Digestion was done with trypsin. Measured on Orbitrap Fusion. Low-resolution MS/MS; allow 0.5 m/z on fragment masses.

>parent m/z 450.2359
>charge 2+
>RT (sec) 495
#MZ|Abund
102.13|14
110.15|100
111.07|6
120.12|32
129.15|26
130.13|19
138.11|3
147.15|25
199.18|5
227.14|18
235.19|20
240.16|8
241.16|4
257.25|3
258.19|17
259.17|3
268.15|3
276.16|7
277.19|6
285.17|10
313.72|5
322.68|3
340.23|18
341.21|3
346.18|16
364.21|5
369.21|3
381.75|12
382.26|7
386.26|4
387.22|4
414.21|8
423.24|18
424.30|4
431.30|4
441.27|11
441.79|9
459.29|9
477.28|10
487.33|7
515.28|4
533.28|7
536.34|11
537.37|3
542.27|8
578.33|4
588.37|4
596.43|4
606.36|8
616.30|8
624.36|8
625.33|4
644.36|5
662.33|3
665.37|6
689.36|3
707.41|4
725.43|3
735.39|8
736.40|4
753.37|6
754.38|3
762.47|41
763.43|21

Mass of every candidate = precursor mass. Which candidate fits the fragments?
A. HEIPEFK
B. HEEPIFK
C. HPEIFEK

C, HPEIFEK. The b and y ion matches total 7 for A, 5 for B and 12 for C.

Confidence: 99%
Fragment assignments: {"147.15": "y_1", "276.16": "y_2", "423.24": "y_3", "536.34": "y_4", "665.37": "y_5", "762.47": "y_6", "381.75": "y_6 2+", "235.19": "b_2", "364.21": "b_3", "477.28": "b_4", "624.36": "b_5", "753.37": "b_6", "129.15": "y_1-H2O", "258.19": "y_2-H2O", "346.18": "b_3-H2O", "459.29": "b_4-H2O", "606.36": "b_5-H2O", "735.39": "b_6-H2O", "725.43": "a_6", "441.27": "prec-H2O 2+", "120.12": "immonium F", "424.30": "y_3 13C", "537.37": "y_4 13C", "625.33": "b_5 13C", "736.40": "b_6-H2O 13C", "754.38": "b_6 13C", "763.43": "y_6 13C"}